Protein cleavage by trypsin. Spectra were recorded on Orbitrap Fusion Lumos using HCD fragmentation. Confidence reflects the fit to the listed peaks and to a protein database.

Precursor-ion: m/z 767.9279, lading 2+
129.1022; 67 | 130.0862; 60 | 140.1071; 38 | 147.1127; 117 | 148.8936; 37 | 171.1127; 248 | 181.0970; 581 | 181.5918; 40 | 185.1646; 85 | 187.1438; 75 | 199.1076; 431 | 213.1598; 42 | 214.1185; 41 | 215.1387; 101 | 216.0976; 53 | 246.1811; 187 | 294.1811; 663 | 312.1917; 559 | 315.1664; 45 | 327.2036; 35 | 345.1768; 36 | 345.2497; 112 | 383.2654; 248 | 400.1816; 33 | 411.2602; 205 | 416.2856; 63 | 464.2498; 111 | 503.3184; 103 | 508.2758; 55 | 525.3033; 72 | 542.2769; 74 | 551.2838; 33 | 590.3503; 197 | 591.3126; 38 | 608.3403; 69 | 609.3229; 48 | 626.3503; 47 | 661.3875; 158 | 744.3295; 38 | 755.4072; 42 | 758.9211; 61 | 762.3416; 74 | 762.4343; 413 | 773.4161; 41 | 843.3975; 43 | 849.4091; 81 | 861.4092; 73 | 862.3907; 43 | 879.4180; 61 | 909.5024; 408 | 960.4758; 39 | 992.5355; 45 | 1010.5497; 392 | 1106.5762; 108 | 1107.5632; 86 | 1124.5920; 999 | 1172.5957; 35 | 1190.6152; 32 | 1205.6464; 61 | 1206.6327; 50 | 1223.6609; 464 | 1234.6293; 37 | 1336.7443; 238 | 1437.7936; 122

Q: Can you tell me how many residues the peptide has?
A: It has 15 residues.

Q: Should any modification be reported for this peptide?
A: No reportable modification.

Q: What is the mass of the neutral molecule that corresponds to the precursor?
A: Neutral mass = 2 × (m/z − 1.00728) = 1533.841 Da.

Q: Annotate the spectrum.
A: y1 (147.1127), y2 (246.1811), y3 (345.2497), y4 (416.2856), y5 (503.3184), y6 (590.3503), y7 (661.3875), y8 (762.4343), y9 (909.5024), y10 (1010.5497), y11 (1124.5920), y12 (1223.6609), y13 (1336.7443), y14 (1437.7936), b2 (199.1076), b3 (312.1917), b4 (411.2602), b5 (525.3033), b6 (626.3503), b7 (773.4161), b12 (1190.6152), y1-H2O (129.1022), y1-NH3 (130.0862), y10-H2O (992.5355), y11-H2O (1106.5762), y11-NH3 (1107.5632), y12-H2O (1205.6464), y12-NH3 (1206.6327), b2-H2O (181.0970), b3-H2O (294.1811), b5-NH3 (508.2758), b6-H2O (608.3403), b6-NH3 (609.3229), b7-H2O (755.4072), b12-H2O (1172.5957), a2 (171.1127), a4 (383.2654), prec-H2O^2 (758.9211), int(LV-CO) (185.1646), int(TL-CO) (187.1438), int(LV) (213.1598), int(VN) (214.1185), int(TL) (215.1387), int(NT) (216.0976), int(VNT) (315.1664), int(LVN) (327.2036), int(SSAV) (345.1768)

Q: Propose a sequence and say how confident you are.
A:
- PTLVNTFTASSAVVK | confident